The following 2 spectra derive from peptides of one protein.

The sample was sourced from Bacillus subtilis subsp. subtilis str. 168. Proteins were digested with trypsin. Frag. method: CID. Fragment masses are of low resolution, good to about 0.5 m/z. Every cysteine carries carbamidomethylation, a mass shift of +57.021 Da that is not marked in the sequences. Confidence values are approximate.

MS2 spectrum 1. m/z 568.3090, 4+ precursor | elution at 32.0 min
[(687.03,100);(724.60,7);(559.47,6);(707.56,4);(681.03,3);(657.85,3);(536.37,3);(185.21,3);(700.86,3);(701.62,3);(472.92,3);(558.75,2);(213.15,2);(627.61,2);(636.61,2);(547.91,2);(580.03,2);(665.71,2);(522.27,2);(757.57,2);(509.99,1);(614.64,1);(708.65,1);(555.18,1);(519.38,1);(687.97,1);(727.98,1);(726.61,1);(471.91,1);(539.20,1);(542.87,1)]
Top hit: VISSDRVLELDVAM(+15.99)PGTPRAK (confidence 98%)
Peak annotations: y9++ = 472.92 | y13++ = 700.86 | y18+++ = 657.85 | y19+++ = 687.03 | y20+++ = 724.60 | b2+ = 213.15 | a2+ = 185.21

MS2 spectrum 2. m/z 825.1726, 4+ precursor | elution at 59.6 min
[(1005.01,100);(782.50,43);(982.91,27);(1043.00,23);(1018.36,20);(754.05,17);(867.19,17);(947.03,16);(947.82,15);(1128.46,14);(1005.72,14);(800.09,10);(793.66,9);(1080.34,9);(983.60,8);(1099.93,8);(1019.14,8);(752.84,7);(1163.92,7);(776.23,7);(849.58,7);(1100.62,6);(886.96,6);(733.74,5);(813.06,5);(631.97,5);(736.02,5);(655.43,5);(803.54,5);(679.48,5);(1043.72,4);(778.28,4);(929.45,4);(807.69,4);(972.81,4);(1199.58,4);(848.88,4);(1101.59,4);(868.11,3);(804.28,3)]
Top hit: ATNPEQLFAAGYAACFDSALQLVARTERVK (confidence 99%)
Peak annotations: y14++ = 793.66 | y15++ = 867.19 | y16++ = 947.03 | y17++ = 982.91 | y20++ = 1128.46 | y22+++ = 800.09 | y27+++ = 1005.01 | b11+ = 1100.62 | y18++ or b28+++ = 1018.36 | b11+ isotope = 1101.59

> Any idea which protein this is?
Organic hydroperoxide resistance protein OhrA (ohrA, O34762).

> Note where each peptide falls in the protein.
VISSDRVLELDVAMPGTPRAK (20-40), ATNPEQLFAAGYAACFDSALQLVARTERVK (45-74).

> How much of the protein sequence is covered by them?
The peptides include 51 of the 141 residues of the protein (36%).